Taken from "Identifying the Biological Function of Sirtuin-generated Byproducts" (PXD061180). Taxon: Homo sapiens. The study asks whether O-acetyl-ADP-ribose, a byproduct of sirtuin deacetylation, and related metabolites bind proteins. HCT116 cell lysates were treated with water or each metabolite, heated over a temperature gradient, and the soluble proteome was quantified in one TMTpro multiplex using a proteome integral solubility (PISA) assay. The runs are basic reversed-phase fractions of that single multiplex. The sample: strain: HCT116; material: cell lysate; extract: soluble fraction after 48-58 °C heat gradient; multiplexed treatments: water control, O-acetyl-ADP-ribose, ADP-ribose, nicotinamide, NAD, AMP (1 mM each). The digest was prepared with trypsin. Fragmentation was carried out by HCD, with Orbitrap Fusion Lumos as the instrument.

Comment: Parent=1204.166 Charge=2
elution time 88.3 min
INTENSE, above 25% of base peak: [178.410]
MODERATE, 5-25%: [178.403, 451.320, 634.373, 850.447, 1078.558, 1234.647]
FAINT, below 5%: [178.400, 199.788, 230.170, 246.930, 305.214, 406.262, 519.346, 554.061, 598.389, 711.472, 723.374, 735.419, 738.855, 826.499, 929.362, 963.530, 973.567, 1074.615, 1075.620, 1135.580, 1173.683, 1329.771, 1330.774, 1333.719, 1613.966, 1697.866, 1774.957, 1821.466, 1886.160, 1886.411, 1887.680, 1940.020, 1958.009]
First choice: [TMTpro]-TLDTDLDGVVTFDLFK[TMTpro] - 99%
PTMs: a TMTpro tag on the N-terminus and a TMTpro tag on K16; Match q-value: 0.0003; Protein's organism: Homo sapiens; Precursor neutral mass: 2406.317 Da
Fragment assignments:
m/z 305.214: cleaved tag
m/z 406.262: b1
m/z 451.320: y1
m/z 519.346: b2
m/z 598.389: y2
m/z 634.373: b3
m/z 711.472: y3
m/z 735.419: b4
m/z 826.499: y4
m/z 850.447: b5
m/z 963.530: b6
m/z 973.567: y5
m/z 1074.615: y6
m/z 1075.620: y6 isotope
m/z 1078.558: b7
m/z 1135.580: b8
m/z 1173.683: y7
m/z 1234.647: b9
m/z 1329.771: y9
m/z 1330.774: y9 isotope
m/z 1333.719: b10